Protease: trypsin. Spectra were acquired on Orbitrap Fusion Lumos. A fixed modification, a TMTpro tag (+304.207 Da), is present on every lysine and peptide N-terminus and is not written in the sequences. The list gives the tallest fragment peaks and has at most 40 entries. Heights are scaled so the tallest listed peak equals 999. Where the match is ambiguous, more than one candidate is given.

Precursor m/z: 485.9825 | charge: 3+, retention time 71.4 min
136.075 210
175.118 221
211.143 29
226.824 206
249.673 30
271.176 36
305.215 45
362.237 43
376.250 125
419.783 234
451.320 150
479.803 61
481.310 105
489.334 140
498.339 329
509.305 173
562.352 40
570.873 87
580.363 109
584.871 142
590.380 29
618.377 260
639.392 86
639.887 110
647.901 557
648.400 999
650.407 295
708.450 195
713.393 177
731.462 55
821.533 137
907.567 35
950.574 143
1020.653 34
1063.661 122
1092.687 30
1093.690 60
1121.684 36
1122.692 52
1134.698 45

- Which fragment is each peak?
  y1 = 175.118; y4^2 = 249.673; y2-NH3 = 271.176; intact tag = 305.215; b1 = 376.250; y7^2 = 419.783; b6^2 = 479.803; y4-NH3 = 481.310; b2 = 489.334; y4 = 498.339; b8^2 = 584.871; a3 = 590.380; b3 = 618.377; y6-NH3 = 708.450; b4 = 731.462; y7-NH3 = 821.533; y8-NH3 = 950.574; y9-NH3 = 1063.661

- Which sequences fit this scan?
  ALELARPLLR
Assignment confidence: almost certain